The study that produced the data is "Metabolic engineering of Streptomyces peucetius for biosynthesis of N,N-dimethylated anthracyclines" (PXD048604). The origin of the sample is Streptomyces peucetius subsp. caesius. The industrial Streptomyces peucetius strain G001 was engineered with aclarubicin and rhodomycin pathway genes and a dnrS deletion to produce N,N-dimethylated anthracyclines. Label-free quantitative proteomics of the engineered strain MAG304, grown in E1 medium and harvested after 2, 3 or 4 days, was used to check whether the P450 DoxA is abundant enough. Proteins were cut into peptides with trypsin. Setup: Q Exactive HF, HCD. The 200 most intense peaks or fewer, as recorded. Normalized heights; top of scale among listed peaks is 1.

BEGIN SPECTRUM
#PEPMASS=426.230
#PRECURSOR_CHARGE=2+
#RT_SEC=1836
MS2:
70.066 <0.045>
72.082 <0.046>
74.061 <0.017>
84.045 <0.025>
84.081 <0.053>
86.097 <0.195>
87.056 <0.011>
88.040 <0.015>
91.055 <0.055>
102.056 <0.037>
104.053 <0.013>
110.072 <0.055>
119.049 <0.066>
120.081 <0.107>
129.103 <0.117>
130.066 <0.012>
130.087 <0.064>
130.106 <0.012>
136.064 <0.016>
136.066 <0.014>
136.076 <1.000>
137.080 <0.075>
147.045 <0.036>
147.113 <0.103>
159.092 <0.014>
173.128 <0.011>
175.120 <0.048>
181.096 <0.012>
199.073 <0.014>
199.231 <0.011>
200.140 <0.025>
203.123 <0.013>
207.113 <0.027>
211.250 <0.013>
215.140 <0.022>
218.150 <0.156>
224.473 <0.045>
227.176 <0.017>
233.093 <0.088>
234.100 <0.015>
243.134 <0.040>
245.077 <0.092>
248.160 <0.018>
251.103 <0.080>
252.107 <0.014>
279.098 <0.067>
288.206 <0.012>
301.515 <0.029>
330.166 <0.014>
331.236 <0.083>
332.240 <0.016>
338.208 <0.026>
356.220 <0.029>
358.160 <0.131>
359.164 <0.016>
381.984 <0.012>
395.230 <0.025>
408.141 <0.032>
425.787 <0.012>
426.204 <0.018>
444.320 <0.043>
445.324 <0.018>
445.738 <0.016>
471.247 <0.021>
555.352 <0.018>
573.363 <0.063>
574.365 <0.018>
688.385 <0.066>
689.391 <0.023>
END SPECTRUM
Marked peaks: 147.113: y1+ | 218.150: y2+ | 331.236: y3+ | 444.320: y4+ | 573.363: y5+ | 688.385: y6+ | 279.098: b2+ | 408.141: b3+ | 129.103: y1-H2O+ | 130.087: y1-NH3+ | 200.140: y2-H2O+ | 555.352: y5-H2O+ | 251.103: a2+ | 215.140: internal EL-CO | 227.176: internal LL | 243.134: internal EL | 245.077: internal DE | 338.208: internal ELL-H2O | 356.220: internal ELL | 358.160: internal DEL | 471.247: internal DELL | 84.045: imm. E-H2O | 84.081: imm. K-NH3 | 86.097: imm. L/I | 88.040: imm. D | 102.056: imm. E | 136.076: imm. Y | 130.106: y1-H2O+ isotope | 137.080: imm. Y isotope | 252.107: a2+ isotope | 332.240: y3+ isotope | 359.164: internal DEL isotope | 445.324: y4+ isotope | 574.365: y5+ isotope | 689.391: y6+ isotope
Sequences that fit:
1. YDELLAK [99%]
Formula: C39H62N8O13 | Intensity explained: 75% | Neutral mass: 850.445 Da